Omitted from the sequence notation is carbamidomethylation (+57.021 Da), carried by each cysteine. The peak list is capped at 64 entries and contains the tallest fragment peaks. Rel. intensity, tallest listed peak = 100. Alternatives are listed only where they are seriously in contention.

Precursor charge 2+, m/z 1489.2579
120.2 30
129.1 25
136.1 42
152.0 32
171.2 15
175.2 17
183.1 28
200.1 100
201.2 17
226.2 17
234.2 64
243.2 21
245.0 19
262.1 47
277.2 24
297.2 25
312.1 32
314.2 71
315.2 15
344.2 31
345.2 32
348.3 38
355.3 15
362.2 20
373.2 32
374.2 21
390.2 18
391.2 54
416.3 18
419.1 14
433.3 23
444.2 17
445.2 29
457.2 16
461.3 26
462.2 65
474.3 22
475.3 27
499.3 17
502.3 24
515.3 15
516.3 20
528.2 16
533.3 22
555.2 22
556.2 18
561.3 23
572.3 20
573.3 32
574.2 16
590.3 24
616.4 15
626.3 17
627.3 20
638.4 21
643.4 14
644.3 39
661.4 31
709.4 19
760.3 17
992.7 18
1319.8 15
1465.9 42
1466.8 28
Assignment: AQNFEAVAQYQFDFGLRPSVAYLQSK
Estimated probability: 90%
Could also be: -
Chemical formula: C137H201N35O40
Error: +8.1 ppm
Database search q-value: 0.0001
Protein's organism: Escherichia coli
Measured neutral mass: 2976.501 Da
Matched peaks:
120.2	imm. F
129.1	y1-H2O
136.1	imm. Y
183.1	b2-NH3
200.1	b2
234.2	y2
297.2	b3-NH3
314.2	b3
344.2	y3-H2O
345.2	y3-NH3
362.2	y3
433.3	a4
444.2	b4-NH3
461.3	b4
475.3	y4
572.3	b5-H2O
573.3	b5-NH3
590.3	b5
638.4	y5
643.4	b6-H2O
644.3	b6-NH3
661.4	b6
709.4	y6
760.3	b7
992.7	y9
1465.9	y13
1466.8	y13 isotope

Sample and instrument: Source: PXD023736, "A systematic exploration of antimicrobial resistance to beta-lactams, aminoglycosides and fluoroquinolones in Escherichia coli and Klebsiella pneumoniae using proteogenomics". The sample was sourced from Escherichia coli. Sample conditions: material: cell pellet; medium: Mueller-Hinton II broth; time: overnight culture. Protease for the digest: trypsin. Instrument used: Orbitrap Fusion Lumos. Fragmentation used: HCD. MS2 resolution: low (0.5 m/z tolerance).